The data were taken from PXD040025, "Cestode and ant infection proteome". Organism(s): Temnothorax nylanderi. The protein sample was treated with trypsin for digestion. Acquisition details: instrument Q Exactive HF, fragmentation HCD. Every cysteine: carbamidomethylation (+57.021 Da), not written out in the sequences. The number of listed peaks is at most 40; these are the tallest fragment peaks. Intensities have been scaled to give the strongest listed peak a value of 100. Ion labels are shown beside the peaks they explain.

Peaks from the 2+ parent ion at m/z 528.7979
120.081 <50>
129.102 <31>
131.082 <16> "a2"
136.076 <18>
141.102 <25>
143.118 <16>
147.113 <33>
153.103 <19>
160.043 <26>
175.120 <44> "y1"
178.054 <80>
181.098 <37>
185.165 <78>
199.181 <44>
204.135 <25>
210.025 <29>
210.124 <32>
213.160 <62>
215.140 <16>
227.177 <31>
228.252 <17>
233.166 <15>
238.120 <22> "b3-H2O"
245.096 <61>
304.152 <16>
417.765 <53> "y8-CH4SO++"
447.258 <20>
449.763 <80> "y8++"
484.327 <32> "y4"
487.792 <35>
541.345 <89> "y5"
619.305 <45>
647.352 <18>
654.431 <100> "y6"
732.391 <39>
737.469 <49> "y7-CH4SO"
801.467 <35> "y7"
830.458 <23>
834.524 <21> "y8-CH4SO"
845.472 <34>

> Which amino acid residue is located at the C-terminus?
Arginine, i.e. R.

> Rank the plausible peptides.
GTPM[Oxidation]IGPLVR
Match confidence: high
Not ruled out: none in contention
Probably co-isolated: VIILGDSGVGK (2+), giving y1 147.11, y2 204.14, b2 213.16, y5 447.26, y7 619.31, y8 732.39, y9 845.47